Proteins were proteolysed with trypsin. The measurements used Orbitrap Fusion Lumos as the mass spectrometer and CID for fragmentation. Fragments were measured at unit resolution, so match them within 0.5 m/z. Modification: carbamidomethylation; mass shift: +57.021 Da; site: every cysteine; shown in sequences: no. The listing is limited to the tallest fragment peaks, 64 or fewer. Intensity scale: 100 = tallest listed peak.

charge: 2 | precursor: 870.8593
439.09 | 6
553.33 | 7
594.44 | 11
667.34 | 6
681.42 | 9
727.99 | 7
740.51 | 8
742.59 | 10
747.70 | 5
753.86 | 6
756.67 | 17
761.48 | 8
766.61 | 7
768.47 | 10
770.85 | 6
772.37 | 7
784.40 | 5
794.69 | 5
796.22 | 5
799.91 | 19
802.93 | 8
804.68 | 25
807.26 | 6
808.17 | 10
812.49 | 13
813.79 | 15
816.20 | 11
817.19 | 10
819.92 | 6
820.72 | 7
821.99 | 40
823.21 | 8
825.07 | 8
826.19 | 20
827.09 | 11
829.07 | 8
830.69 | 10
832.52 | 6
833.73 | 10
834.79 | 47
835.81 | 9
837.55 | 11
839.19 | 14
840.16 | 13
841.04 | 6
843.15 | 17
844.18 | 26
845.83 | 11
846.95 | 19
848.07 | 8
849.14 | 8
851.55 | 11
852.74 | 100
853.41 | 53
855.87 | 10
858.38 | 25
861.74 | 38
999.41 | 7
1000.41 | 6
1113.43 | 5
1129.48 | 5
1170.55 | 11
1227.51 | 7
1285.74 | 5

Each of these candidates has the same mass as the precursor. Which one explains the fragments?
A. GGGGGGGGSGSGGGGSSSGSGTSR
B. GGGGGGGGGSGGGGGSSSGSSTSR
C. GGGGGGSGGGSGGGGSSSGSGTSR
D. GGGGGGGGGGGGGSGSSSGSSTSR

D
Matched b and y ions per candidate: 4 for A, 10 for B, 4 for C and 13 for D.

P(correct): 99%
Annotation: 861.74 is prec-H2O²⁺; 1170.55 is y14; 837.55 is y9-H2O; 594.44 is y6; 742.59 is b13; 768.47 is y8; 681.42 is y7; 553.33 is b10-H2O; 1227.51 is y15; 999.41 is y11; 667.34 is b12-H2O; 1129.48 is b18-H2O